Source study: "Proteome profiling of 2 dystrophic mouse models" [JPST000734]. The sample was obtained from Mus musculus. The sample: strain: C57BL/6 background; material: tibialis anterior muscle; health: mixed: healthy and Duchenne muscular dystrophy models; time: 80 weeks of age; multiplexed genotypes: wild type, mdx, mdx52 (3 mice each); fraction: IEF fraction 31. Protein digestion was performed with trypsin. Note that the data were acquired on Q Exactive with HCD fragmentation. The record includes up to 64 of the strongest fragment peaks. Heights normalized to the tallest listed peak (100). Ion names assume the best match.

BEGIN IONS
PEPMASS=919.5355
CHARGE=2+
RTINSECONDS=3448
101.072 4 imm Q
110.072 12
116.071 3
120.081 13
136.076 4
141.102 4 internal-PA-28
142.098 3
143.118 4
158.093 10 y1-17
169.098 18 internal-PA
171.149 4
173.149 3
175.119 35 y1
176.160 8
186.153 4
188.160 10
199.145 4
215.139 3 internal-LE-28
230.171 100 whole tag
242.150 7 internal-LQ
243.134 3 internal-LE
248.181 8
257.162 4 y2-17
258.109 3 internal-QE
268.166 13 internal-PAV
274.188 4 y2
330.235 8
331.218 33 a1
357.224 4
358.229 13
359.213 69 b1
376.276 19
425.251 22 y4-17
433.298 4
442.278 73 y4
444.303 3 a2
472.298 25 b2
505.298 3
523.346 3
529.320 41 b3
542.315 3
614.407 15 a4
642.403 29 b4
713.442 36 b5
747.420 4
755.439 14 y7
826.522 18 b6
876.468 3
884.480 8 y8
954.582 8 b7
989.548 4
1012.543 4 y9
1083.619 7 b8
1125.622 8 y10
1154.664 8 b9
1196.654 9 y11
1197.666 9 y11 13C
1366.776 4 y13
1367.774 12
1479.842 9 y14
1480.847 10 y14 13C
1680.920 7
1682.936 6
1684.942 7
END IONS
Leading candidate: [TMT6plex]-ELGLALQEALEPAVR, confident
Formula: C79[13C]4H141N20[15N]O25 | Precursor error: +2.9 ppm | Matched intensity: 79% | Bond coverage: 12 of 14 | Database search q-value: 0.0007 | From protein: Exosome complex component MTR3 (Exosc6, Q8BTW3) | Location: 122-136 | Organism: Mus musculus | Observed mass: 1837.056 Da